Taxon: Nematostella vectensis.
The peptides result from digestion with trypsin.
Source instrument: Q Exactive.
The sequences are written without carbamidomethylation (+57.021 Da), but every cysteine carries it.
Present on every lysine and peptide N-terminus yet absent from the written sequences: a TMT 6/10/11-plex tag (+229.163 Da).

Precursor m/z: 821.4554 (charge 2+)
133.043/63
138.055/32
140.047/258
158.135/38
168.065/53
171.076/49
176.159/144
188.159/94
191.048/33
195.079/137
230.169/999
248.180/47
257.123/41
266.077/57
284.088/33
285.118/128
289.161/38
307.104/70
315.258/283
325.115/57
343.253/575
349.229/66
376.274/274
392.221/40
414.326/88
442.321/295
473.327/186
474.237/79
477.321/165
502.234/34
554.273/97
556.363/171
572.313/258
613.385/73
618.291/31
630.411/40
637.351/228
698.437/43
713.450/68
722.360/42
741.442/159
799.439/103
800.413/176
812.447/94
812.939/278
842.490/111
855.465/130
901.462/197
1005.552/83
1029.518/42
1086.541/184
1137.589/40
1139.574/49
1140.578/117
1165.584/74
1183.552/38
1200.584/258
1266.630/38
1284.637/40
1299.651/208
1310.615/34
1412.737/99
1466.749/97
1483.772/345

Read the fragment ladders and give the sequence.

The precursor, m/z 821.4554 with charge state 2+, has neutral mass 1640.896 Da.

y series, read from the C-terminus, beginning at water plus a proton (19.018):
y1 376.274: +357.256 = K(+229.16)
y2 477.321: +101.047 = T
y3 637.351: +160.030 = C(+57.02)
y4 800.413: +163.062 = Y
y5 901.462: +101.049 = T
y6 1029.518: +128.056 = Q
y7 1086.541: +57.023 = G
y8 1200.584: +114.043 = N
y9 1299.651: +99.067 = V
MH+ exceeds the last y ion by 342.25, corresponding to L/I with the terminal +229.16

b series, read from the N-terminus, starting from a proton (1.007):
b1 343.253: +342.246 = L/I with the terminal +229.16
b2 442.321: +99.068 = V
b3 556.363: +114.042 = N
b4 613.385: +57.022 = G
b5 741.442: +128.057 = Q
b6 842.490: +101.048 = T
b7 1005.552: +163.062 = Y
b8 1165.584: +160.032 = C(+57.02)
b9 1266.630: +101.046 = T
Beyond the last b ion, up to the whole peptide (MH+, less water): 357.26 = K(+229.16)

Match: LVNGQTYCTK, calculated mass 1640.896 Da. The mass differences alone cannot distinguish L from I.

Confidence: firm, 99%
Fragment annotation:
imm C(cam)	133.043
whole tag	230.169
a1	315.258
b1	343.253
y1	376.274
a2	414.326
b2	442.321
y2	477.321
b3	556.363
b4	613.385
y3	637.351
a5	713.450
b5	741.442
y4	800.413
parent-H2O++	812.447
parent-NH3++	812.939
b6	842.490
y5	901.462
b7	1005.552
y6	1029.518
y7	1086.541
a8	1137.589
b8	1165.584
y8-NH3	1183.552
y8	1200.584
b9	1266.630
y9	1299.651